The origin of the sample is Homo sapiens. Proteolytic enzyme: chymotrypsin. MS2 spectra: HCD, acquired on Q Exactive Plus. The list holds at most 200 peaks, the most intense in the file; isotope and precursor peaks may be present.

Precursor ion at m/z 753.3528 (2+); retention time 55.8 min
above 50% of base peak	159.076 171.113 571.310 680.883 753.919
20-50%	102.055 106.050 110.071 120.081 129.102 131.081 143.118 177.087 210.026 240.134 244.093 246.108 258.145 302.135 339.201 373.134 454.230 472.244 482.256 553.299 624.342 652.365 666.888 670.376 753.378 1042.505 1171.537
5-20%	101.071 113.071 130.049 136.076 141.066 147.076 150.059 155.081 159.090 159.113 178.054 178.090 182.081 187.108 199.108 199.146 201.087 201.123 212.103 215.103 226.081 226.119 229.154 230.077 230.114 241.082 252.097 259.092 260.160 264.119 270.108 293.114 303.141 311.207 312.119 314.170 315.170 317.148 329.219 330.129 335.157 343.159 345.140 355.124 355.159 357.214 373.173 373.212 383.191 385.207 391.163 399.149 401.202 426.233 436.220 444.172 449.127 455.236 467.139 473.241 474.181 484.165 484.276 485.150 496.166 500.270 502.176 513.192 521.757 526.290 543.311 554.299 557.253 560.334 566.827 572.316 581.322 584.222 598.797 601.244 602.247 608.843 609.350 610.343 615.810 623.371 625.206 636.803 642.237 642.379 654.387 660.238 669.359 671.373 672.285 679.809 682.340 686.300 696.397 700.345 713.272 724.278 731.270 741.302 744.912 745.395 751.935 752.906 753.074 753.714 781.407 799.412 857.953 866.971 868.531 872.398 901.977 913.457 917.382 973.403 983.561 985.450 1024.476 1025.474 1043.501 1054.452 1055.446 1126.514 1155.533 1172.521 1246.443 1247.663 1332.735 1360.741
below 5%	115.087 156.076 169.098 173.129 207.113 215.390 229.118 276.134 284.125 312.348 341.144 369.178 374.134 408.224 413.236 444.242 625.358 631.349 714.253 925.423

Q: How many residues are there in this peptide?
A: Length: 15 residues.

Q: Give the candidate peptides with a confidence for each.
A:
- VASVDVVENEEASAS (prob. 99%)

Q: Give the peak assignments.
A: 102.06 (imm. E) | 106.05 (y1) | 143.12 (a2) | 159.08 (y2-H2O) | 171.11 (b2) | 177.09 (y2) | 178.09 (y2+i) | 212.10 (int ASA-H2O) | 230.11 (int ASA) | 240.13 (b3-H2O) | 246.11 (y3-H2O) | 258.15 (b3) | 264.12 (y3) | 284.13 (int SVD-H2O) | 302.14 (int SVD) | 303.14 (int SVD+i) | 312.12 (int EEA-H2O) | 314.17 (int VDV) | 317.15 (y4-H2O) | 329.22 (a4) | 330.13 (int EEA) | 335.16 (y4) | 339.20 (b4-H2O) | 343.16 (int VEN) | 355.12 (int ENE-H2O) | 357.21 (b4) | 373.13 (int ENE) | 373.17 (int ASVD) | 374.13 (int ENE+i) | 401.20 (int SVDV) | 413.24 (int VDVV) | 444.17 (int NEEA) | 444.24 (a5) | 454.23 (b5-H2O) | 455.24 (b5-H2O+i) | 472.24 (b5) | 502.18 (int ENEE) | 543.31 (a6) | 553.30 (b6-H2O) | 554.30 (b6-H2O+i) | 571.31 (b6) | 572.32 (b6+i) | 642.38 (a7) | 652.37 (b7-H2O) | 670.38 (b7) | 781.41 (b8-H2O) | 799.41 (b8) | 913.46 (b9) | 917.38 (y9-H2O) | 1024.48 (b10-H2O) | 1025.47 (b10-H2O+i) | 1042.51 (b10) | 1043.50 (b10+i) | 1171.54 (b11)